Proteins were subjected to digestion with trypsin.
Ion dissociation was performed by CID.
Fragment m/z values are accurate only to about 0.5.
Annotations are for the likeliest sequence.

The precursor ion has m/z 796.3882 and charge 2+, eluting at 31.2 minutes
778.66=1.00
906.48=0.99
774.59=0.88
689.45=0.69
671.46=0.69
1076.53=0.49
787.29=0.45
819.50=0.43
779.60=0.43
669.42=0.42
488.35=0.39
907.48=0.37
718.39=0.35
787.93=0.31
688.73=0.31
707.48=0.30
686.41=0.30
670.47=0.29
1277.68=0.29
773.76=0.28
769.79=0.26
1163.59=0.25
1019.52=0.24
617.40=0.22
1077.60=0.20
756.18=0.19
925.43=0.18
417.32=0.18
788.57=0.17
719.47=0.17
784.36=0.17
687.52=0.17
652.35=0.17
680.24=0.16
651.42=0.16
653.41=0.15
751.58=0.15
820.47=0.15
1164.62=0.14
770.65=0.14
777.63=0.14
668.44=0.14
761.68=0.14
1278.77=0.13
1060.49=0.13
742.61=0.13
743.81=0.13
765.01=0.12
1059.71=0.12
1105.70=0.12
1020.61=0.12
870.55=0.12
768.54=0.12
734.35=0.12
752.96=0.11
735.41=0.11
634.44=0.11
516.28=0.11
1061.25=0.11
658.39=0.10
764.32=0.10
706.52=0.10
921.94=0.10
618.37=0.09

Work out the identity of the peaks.
417.32 -> y3, 488.35 -> y4, 516.28 -> b5, 617.40 -> y5, 618.37 -> y5 13C, 658.39 -> a7, 668.44 -> b7-H2O, 669.42 -> b7-NH3, 686.41 -> b7, 687.52 -> b7 13C, 718.39 -> y6, 719.47 -> y6 13C, 787.29 -> precursor-H2O²⁺, 819.50 -> y7, 820.47 -> y7 13C, 906.48 -> y8, 907.48 -> y8 13C, 1019.52 -> y9, 1020.61 -> y9 13C, 1076.53 -> y10, 1077.60 -> y10 13C, 1163.59 -> y11, 1164.62 -> y11 13C, 1277.68 -> y12, 1278.77 -> y12 13C

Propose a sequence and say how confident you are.
TNVNSGLSTTEANQR
Est. probability: 99%

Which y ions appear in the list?
y3, y4, y5, y6, y7, y8, y9, y10, y11 and y12.

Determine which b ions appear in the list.
b5 and b7.

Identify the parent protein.
Calcium-transporting ATPase (A0A8W8KCJ5), residues 44 to 58; the same sequence is also encoded elsewhere (other genes: 1).